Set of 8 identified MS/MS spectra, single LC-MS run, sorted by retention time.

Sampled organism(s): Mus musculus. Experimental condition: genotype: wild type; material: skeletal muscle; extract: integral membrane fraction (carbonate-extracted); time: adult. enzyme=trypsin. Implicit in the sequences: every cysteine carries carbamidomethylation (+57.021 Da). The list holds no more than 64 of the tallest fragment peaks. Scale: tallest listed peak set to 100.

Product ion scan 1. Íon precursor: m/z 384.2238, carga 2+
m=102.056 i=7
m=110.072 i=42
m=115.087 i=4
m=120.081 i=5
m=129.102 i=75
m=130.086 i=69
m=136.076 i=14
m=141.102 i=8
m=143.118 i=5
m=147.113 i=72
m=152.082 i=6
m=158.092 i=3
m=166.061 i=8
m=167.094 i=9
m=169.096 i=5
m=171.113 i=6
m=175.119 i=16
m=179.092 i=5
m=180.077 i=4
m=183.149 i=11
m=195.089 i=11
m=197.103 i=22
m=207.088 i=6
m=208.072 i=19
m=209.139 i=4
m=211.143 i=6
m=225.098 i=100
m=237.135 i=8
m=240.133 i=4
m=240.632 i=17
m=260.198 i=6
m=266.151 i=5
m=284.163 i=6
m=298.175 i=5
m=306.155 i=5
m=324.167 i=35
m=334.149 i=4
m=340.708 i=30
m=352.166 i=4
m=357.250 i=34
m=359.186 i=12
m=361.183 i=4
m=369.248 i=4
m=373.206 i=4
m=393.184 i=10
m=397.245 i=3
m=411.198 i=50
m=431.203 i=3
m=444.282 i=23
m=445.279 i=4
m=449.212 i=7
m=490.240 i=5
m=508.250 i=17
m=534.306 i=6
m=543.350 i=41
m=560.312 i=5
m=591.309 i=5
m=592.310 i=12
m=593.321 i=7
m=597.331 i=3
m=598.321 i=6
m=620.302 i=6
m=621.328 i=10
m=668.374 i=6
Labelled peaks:
mz,ion
147.113,y1
260.198,y2
357.250,y3
444.282,y4
543.350,y5
340.708,y6^2+
225.098,b2
324.167,b3
411.198,b4
508.250,b5
129.102,y1-H2O
130.086,y1-NH3
207.088,b2-H2O
306.155,b3-H2O
393.184,b4-H2O
490.240,b5-H2O
197.103,a2
183.149,int(PI-CO)
209.139,int(HV-CO)
211.143,int(PI)
237.135,int(HV)
266.151,int(VSP-H2O)
284.163,int(VSP)
298.175,int(SPI)
397.245,int(VSPI)
110.072,immonium H
Suggested sequence: SHVSPIK
Chance of being right: 99%

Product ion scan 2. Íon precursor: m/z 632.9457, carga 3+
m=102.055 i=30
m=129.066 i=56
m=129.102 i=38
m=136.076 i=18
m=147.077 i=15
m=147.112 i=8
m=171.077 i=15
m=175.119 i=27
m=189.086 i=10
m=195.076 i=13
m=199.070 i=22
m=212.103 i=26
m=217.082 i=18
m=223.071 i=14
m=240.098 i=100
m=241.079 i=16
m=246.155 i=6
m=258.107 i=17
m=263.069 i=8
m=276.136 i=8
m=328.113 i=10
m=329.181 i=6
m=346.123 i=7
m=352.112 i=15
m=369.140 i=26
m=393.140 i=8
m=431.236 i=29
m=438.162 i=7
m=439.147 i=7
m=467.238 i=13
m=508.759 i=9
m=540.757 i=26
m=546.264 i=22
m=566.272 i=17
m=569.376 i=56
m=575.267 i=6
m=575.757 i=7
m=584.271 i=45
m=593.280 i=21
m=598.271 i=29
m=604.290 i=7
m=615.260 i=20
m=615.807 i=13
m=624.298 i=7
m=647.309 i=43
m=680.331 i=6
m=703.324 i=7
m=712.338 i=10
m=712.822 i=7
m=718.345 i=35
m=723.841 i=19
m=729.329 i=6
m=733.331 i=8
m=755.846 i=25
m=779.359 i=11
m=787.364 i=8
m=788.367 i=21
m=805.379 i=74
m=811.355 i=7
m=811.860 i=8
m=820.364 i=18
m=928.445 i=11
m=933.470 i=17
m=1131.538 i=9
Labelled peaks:
mz,ion
175.119,y1
246.155,y2
431.236,y4
546.264,y5
647.309,y6
718.345,y7
805.379,y8
933.470,y9
467.238,y9^2+
540.757,y10^2+
598.271,y11^2+
755.846,y14^2+
820.364,y15^2+
258.107,b2
787.364,y8-H2O
508.759,y10-CH4SO^2+
1131.538,y11-CH4SO
566.272,y11-CH4SO^2+
703.324,y13-H2O^2+
723.841,y14-CH4SO^2+
788.367,y15-CH4SO^2+
811.355,y15-H2O^2+
811.860,y15-NH3^2+
240.098,b2-H2O
241.079,b2-NH3
369.140,b3-H2O
102.055,a1
189.086,int(ES-CO)
199.070,int(ES-H2O)
217.082,int(ES)
263.069,int(DM(+15.99))
276.136,int(M(+15.99)K)
328.113,int(ESE-H2O)
346.123,int(ESE)
Suggested sequence: EQESEVDM(+15.99)KSATDNAAR
Chance of being right: 99%

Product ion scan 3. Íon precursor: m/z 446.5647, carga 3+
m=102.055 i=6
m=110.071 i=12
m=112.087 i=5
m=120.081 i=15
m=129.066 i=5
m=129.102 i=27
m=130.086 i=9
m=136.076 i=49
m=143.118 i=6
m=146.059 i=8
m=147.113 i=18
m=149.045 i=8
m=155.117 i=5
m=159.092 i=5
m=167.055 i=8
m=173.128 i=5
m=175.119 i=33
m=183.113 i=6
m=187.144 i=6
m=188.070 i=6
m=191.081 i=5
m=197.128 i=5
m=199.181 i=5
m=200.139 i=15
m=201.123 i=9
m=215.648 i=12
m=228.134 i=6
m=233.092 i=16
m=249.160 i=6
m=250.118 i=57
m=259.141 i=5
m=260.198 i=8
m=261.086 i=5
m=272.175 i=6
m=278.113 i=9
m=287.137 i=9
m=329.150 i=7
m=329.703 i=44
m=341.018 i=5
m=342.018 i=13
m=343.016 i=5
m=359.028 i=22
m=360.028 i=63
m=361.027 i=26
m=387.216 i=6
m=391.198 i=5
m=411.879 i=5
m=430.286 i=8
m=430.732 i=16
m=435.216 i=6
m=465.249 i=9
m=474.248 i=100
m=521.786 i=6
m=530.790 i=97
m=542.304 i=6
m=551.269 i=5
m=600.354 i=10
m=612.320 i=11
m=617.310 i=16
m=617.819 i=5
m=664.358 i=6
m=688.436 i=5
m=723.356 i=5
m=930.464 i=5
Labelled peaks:
mz,ion
175.119,y1
430.286,y3
215.648,y3^2+
329.703,y5^2+
387.216,y6^2+
430.732,y7^2+
474.248,y8^2+
530.790,y9^2+
612.320,y10^2+
278.113,b2
391.198,b3
542.304,y4-NH3
930.464,y8-NH3
521.786,y9-H2O^2+
261.086,b2-NH3
250.118,a2
173.128,int(LS-CO)
183.113,int(LS-H2O)
201.123,int(LS)
102.055,immonium E
112.087,immonium R-NH3
136.076,immonium Y
Suggested sequence: NYLSSDVEVRR
Chance of being right: 99%

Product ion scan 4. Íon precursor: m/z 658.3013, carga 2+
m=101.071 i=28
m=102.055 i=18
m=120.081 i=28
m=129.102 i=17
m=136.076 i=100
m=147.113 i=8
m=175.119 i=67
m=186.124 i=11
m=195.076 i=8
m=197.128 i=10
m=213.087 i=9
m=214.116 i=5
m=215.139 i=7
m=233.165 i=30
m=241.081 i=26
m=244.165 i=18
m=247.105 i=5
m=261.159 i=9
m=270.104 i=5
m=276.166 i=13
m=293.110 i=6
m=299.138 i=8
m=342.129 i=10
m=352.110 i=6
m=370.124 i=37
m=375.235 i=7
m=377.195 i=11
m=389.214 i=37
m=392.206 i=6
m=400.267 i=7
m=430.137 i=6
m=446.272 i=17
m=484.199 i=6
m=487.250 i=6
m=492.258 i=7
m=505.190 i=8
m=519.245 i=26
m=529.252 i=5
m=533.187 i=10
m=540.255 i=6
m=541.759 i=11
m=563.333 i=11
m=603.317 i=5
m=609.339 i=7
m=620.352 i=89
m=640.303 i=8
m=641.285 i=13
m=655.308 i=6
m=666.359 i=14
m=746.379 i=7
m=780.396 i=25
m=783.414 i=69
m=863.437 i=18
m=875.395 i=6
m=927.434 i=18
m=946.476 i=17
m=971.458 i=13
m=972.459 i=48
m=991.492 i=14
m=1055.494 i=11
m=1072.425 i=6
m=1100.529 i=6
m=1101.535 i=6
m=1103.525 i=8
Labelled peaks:
mz,ion
147.113,y1
244.165,y2
400.267,y3
563.333,y4
620.352,y5
783.414,y6
946.476,y7
241.081,b2
370.124,b3
533.187,b4
1072.425,b8
129.102,y1-H2O
352.110,b3-H2O
213.087,a2
342.129,a3
505.190,a4
293.110,int(EY)
377.195,int(GYR)
540.255,int(YGYR)
101.071,immonium Q
102.055,immonium E
136.076,immonium Y
Suggested sequence: (-17.03)-QEEYYGYRPK
Chance of being right: 99%

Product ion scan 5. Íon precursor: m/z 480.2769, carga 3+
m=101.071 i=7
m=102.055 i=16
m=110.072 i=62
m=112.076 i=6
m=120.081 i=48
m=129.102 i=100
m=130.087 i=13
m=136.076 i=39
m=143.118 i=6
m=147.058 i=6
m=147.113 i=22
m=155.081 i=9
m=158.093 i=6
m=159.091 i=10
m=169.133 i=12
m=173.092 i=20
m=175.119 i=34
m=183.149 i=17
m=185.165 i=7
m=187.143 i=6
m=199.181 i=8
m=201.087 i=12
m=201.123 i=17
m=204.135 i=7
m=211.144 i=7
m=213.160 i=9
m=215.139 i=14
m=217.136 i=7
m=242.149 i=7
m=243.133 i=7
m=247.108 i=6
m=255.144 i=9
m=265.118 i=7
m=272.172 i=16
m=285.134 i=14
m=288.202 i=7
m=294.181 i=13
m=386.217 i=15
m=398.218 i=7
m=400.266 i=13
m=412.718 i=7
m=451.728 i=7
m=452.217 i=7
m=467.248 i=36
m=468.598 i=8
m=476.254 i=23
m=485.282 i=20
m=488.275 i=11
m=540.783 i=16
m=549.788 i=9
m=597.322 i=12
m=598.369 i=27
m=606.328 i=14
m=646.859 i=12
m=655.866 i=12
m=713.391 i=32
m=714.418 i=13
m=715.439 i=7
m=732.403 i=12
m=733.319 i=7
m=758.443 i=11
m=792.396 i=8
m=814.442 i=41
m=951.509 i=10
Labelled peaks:
mz,ion
175.119,y1
272.172,y2
386.217,y3
485.282,y4
598.369,y5
713.391,y6
814.442,y7
951.509,y8
476.254,y8^2+
549.788,y9^2+
606.328,y10^2+
655.866,y11^2+
158.093,y1-NH3
255.144,y2-NH3
467.248,y8-H2O^2+
540.783,y9-H2O^2+
597.322,y10-H2O^2+
646.859,y11-H2O^2+
211.144,b2-NH3
412.718,b7-NH3^2+
185.165,int(VL-CO)
213.160,int(VL)
285.134,int(FH)
398.218,int(LFH)
110.072,immonium H
120.081,immonium F
Suggested sequence: KVLFHTDLVNPR
Chance of being right: 99%

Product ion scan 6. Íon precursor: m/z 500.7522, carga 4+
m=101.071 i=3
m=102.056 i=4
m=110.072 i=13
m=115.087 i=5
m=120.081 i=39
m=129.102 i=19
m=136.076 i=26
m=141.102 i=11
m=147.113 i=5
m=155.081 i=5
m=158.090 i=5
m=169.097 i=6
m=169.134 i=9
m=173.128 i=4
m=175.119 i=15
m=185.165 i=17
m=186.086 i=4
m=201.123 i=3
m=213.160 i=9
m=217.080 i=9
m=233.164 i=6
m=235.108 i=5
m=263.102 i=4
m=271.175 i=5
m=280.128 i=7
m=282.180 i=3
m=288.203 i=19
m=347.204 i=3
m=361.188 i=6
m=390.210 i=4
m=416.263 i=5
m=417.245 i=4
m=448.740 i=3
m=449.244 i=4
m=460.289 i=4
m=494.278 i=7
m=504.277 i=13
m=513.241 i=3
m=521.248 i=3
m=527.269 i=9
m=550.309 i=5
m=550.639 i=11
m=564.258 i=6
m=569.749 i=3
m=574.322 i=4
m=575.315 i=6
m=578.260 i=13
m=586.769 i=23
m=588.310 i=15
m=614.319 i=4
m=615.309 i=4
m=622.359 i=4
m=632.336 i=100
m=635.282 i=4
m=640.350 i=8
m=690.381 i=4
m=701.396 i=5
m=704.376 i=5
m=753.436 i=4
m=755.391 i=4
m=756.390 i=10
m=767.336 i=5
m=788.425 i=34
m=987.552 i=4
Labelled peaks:
mz,ion
175.119,y1
288.203,y2
417.245,y3
504.277,y4
575.315,y5
632.336,y6
263.102,b2
767.336,b6
586.769,b9^2+
158.090,y1-NH3
271.175,y2-NH3
615.309,y6-NH3
635.282,b5-NH3
578.260,b9-NH3^2+
235.108,a2
217.080,int(SE)
102.056,immonium E
120.081,immonium F
136.076,immonium Y
Suggested sequence: FDKFNDKYNPVGASELR
Chance of being right: 99%

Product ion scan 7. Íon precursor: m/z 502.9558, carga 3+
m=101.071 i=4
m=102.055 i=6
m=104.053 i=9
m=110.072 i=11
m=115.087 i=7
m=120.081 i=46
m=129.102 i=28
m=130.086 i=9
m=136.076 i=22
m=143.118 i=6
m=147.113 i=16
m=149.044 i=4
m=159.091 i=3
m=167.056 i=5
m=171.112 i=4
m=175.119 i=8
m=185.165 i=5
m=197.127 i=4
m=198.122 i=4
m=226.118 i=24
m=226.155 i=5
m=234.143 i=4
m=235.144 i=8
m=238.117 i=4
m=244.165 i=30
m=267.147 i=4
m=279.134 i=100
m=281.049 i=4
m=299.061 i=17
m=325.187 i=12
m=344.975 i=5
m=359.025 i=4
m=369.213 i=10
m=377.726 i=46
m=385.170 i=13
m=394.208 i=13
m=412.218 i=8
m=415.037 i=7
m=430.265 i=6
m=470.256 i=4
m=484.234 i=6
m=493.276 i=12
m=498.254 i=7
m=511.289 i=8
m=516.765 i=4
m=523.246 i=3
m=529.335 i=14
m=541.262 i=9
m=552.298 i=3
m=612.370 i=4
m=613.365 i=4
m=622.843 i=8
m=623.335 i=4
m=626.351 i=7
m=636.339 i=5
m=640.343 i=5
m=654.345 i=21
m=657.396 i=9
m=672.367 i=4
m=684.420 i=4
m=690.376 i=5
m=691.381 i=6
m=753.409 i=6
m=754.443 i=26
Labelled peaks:
mz,ion
147.113,y1
244.165,y2
430.265,y4
529.335,y5
657.396,y6
754.443,y7
377.726,y7^2+
369.213,b4
498.254,b5
654.345,b7
753.409,b8
129.102,y1-H2O
130.086,y1-NH3
226.155,y2-H2O
640.343,y13-NH3^2+
636.339,b7-H2O
626.351,a7
325.187,int(VPQ)
385.170,int(PSAE)
412.218,int(PQVS)
511.289,int(PQVSV)
541.262,int(PSAEVG)
101.071,immonium Q
102.055,immonium E
Suggested sequence: LPSAEVGVPQVSVPK
Chance of being right: 99%

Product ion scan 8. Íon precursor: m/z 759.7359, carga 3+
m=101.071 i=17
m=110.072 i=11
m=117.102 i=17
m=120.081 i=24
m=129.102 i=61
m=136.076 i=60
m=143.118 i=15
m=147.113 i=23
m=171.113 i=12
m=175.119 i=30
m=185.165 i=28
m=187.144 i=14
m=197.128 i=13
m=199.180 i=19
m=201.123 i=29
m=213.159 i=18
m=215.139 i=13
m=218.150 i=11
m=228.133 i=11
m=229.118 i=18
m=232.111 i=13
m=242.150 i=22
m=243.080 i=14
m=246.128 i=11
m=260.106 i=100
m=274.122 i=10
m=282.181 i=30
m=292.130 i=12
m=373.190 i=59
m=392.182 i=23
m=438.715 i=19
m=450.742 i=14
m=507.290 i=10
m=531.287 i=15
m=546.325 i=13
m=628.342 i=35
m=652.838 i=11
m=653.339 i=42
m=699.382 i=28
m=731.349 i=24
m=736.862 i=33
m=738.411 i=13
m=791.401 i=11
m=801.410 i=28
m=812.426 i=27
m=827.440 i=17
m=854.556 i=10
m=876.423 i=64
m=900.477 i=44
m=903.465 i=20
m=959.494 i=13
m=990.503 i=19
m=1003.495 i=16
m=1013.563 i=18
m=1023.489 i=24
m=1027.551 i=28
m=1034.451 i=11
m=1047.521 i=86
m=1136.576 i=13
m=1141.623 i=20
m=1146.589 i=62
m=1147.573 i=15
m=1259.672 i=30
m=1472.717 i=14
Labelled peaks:
mz,ion
147.113,y1
876.423,y8
438.715,y8^2+
1023.489,y9
1136.576,y10
801.410,b8
900.477,b9
450.742,b9^2+
1013.563,b10
507.290,b10^2+
1141.623,b11
129.102,y1-H2O
812.426,y8-CH4SO
959.494,y9-CH4SO
101.071,immonium Q
120.081,immonium F
Suggested sequence: KSQASGIEVIQLFPEKGNM(+15.99)GK
Chance of being right: 90%
Another precursor seems to contribute: VCIVGSGNWGSAIAK (2+), giving y2 218.150, b2 260.106, b3 373.190, y6 546.325, y9 903.465, y10 990.503, y11 1047.521, y12 1146.589, y13 1259.672